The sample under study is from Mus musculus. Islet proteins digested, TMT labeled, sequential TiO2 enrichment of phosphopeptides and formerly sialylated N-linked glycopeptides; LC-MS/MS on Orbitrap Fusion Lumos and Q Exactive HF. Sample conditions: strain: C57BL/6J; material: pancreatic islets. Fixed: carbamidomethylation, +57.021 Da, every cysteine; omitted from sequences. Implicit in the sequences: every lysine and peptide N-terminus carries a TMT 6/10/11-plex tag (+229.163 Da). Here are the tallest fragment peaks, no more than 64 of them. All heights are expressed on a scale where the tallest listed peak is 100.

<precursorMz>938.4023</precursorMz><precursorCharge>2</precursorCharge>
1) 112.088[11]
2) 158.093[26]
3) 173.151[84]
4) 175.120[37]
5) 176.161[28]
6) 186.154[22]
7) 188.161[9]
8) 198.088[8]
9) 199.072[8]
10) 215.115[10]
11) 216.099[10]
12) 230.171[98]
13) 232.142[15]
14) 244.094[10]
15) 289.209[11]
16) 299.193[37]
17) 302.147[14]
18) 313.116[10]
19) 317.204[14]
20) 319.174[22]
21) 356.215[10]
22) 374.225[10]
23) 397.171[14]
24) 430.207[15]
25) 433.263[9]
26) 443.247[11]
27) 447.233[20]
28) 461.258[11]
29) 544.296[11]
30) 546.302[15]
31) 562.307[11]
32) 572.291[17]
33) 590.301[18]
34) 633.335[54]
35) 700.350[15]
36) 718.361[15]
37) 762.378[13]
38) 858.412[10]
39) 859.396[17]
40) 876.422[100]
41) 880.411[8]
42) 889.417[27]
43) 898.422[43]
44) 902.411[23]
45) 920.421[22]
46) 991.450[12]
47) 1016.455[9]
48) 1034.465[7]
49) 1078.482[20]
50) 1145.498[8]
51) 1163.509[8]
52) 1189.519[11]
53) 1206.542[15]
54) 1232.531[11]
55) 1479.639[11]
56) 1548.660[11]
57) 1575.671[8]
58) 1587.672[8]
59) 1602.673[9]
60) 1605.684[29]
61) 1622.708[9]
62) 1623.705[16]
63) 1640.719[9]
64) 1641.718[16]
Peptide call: S(ph)GSEQSDNESVQSGR - tentative; alternatively SGS(ph)EQSDNESVQSGR - speculative; alternatively SGSEQS(ph)DNESVQSGR - speculative
The peaks do not settle the modification site.
Organism: Mus musculus; Observed mass: 1874.790 Da
Fragment matches, assuming the first: 876.422 y8; 230.171 whole tag; 633.335 y6; 175.120 y1; 889.417 parent-H3PO4²⁺; 158.093 y1-NH3; 902.411 b7-H3PO4; 319.174 y3; 1078.482 y10; 447.233 y4; 572.291 b4-H3PO4; 859.396 y8-NH3; 232.142 y2; 1206.542 y11; 546.302 y5; 430.207 y4-NH3; 700.350 b5-H3PO4; 302.147 y3-NH3; 397.171 b1; 762.378 y7; 991.450 y9; 1479.639 y14; 443.247 b3-H3PO4; 112.088 immonium R-NH3; 1232.531 b10-H3PO4; 1189.519 y11-NH3; 356.215 b2-H3PO4; 244.094 int(NE); 216.099 int(QS); 858.412 y8-H2O; 215.115 y2-NH3; 1016.455 b8-H3PO4; 198.088 int(QS-H2O); 1145.498 b9-H3PO4